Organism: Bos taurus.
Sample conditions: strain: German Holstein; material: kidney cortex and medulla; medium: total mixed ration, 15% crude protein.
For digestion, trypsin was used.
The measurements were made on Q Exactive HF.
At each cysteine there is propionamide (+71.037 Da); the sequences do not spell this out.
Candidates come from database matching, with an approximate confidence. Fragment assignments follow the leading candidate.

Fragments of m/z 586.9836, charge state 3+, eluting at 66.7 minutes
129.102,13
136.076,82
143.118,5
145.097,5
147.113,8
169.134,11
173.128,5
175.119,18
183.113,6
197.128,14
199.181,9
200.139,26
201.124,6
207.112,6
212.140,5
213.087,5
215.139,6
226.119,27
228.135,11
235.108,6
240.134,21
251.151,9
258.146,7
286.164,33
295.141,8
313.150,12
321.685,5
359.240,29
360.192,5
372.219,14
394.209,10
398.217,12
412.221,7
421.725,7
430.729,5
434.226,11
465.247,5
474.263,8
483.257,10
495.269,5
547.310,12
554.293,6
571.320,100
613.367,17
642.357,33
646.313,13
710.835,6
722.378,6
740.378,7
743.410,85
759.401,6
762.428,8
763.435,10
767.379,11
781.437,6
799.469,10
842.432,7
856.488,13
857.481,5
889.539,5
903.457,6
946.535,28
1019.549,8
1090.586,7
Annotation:
136.08: imm. Y
173.13: int(SL-CO)
175.12: y1
183.11: int(SL-H2O)
197.13: int(LT-H2O)
201.12: int(SL)
207.11: int(AY-CO)
213.09: int(PD)
215.14: int(LT)
226.12: int(PQ)
235.11: int(AY)
240.13: b3-H2O
258.15: b3
286.16: y5++
295.14: int(PQS-H2O)
313.15: int(PQS)
321.69: y6++
359.24: y3
412.22: int(PQSV)
465.25: b5-H2O
474.26: y4
483.26: b5
554.29: y5-NH3
571.32: y5
642.36: y6
722.38: b8-H2O
743.41: y7
856.49: y8
903.46: b9
1019.55: y9
1090.59: y10
Candidate peptides: {"GSLPQSVAYLTAPDLAR": 0.99}
Formula: C78H127N21O25
Monoisotopic mass: 1757.9312 Da
Precursor error: -1.3 ppm
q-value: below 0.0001
Protein match: Acyl-coenzyme A oxidase (ACOX2, A0AAA9TCA5)
Protein's organism: Bos taurus
Further peaks fit a co-eluting peptide: IHFPLATYAPVISAEK, charge 3, m/z 586.32; its peaks: y1 147.11, b2 251.15, b3 398.22, y4 434.23, b4 495.27, y5 547.31